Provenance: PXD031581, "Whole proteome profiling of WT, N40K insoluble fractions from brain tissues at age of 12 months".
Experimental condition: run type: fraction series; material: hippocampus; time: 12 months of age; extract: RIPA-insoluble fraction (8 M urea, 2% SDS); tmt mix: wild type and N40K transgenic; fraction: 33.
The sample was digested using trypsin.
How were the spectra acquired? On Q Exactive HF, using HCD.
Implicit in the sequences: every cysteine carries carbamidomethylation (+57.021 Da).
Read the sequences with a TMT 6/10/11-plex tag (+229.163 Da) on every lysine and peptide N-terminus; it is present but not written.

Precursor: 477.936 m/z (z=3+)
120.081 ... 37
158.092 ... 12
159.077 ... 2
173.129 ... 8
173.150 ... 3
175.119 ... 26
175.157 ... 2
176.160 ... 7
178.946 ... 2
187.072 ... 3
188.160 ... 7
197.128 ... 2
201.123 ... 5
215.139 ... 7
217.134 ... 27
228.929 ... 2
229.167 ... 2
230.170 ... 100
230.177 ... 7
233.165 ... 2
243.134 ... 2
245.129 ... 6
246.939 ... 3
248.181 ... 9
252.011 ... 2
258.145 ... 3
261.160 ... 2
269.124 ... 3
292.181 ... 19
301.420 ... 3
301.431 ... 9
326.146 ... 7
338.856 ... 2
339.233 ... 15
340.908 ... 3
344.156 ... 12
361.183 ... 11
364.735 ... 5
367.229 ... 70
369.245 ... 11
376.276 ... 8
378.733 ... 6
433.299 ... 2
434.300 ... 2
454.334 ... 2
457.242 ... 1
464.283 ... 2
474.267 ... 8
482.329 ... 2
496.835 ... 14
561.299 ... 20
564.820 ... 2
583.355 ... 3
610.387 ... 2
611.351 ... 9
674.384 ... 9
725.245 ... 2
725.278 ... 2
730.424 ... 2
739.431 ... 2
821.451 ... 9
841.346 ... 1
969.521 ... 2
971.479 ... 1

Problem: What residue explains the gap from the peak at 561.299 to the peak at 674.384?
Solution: Here the gap is 113.085, a match for leucine or isoleucine (L/I) with its residue mass of 113.084.

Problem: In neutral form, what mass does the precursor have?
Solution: A neutral mass of 1430.786 Da follows from (m/z − 1.00728) × 3.

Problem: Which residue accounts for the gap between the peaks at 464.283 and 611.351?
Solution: Observed difference: 147.068. Matching residue: phenylalanine (F). Residue mass: 147.068.

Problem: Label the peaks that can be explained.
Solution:
| m/z | ion |
|---|---|
| 175.119 | y1 +R |
| 361.183 | y3 +GE |
| 474.267 | y4 +L |
| 561.299 | y5 +S |
| 674.384 | y6 +L |
| 821.451 | y7 +F |
| 367.229 | b1 +H |
| 464.283 | b2 +P |
| 611.351 | b3 +F |
| 564.820 | b8++ |
| 158.092 | y1-NH3 |
| 344.156 | y3-NH3 |
| 457.242 | y4-NH3 |
| 339.233 | a1 |
| 583.355 | a3 |
| 159.077 | int GE-CO |
| 173.129 | int LS-CO |
| 187.072 | int GE |
| 201.123 | int LS |
| 217.134 | int PF-CO |
| 233.165 | int FL-CO |
| 245.129 | int PF |
| 258.145 | int SLG |
| 261.160 | int FL |
| 120.081 | Imm-F |
| 230.170 | tag ion |

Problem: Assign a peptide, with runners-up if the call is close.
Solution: HPFFLSLGER
Est. probability: 99%

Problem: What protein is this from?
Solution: Cyclin-dependent kinase 16 (Cdk16, Q04735), residues 443 to 452.

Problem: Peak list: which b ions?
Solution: b1, b2, b3 and b8.